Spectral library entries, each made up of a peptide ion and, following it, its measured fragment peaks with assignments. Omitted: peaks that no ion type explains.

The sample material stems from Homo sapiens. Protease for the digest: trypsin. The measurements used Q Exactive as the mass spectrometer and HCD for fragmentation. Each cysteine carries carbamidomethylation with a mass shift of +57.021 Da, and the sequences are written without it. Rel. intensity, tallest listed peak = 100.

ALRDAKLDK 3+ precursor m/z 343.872
84.081 62 imm. K-NH3
86.097 59 imm. L/I
129.102 100 y1-H2O+
130.086 25 y1-NH3+
147.113 34 y1+
157.134 17 a2+
200.139 7 int(AK)
243.648 6 y4-NH3++
252.163 9 y4++
262.139 19 y2+
287.681 76 y5++
328.197 5 b6++
341.229 6 b3+
375.224 43 y3+
375.734 7 b7-H2O++
384.739 7 b7++
414.732 6 y7-NH3++
428.251 6 int(DAKL)
442.253 11 b8++
456.256 98 b4+
470.785 7 y8-H2O++
471.272 12 y8-NH3++
479.789 12 y8++
499.301 7 a5+
503.318 9 y4+
527.294 13 b5+
655.389 7 b6+
Confidence: firm